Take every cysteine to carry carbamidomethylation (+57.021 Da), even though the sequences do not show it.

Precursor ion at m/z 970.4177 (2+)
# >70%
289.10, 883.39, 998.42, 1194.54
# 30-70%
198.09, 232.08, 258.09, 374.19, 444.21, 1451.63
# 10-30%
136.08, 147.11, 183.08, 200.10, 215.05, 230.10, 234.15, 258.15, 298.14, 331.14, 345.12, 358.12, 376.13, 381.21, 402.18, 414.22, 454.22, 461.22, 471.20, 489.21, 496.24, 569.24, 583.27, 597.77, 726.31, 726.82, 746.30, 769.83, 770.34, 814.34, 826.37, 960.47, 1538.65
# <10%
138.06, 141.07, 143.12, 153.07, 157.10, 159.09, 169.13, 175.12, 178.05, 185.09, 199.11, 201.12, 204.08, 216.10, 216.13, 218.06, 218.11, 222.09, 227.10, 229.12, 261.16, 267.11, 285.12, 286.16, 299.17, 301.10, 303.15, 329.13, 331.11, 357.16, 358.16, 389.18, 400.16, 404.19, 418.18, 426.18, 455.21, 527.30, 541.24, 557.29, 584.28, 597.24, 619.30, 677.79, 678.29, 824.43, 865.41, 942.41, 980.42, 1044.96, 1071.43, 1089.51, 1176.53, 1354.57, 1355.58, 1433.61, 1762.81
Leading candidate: ACGISPCPVN(+0.98)GGWSDFSK, probability 0.99
Modified residues: deamidation on N10; Formula: C83H122N22O28S2; Calculated mass: 1938.8240 Da; Share of listed intensity explained: 67%; Cleavages seen: 14 of 17; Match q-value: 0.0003
Peaks accounted for:
mz,ion
147.11,y1
234.15,y2
381.21,y3
496.24,y4
583.27,y5
826.37,y7
883.39,y8
998.42,y9
1194.54,y11
597.77,y11++
1354.57,y12
677.79,y12++
1451.63,y13
726.31,y13++
1538.65,y14
769.83,y14++
232.08,b2
289.10,b3
402.18,b4
489.21,b5
746.30,b7
942.41,b9
216.13,y2-H2O
980.42,y9-H2O
1176.53,y11-H2O
1433.61,y13-H2O
471.20,b5-H2O
204.08,a2
374.19,a4
461.22,a5
157.10,internal SP-CO
185.09,internal SP
201.12,internal IS
218.06,internal CG
230.10,internal PC-CO
258.09,internal PC
258.15,internal GIS
331.14,internal CGI
345.12,internal SPC
357.16,internal CPV
418.18,internal CGIS
569.24,internal PCPVN(+0.98)
159.09,imm. W
678.29,y12++ 13C
726.82,y13++ 13C
770.34,y14++ 13C
1355.58,y12 13C

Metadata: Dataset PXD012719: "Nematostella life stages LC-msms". Species of origin: Nematostella vectensis. The peptides come from proteins digested with trypsin. Recorded with HCD fragmentation (instrument: Q Exactive).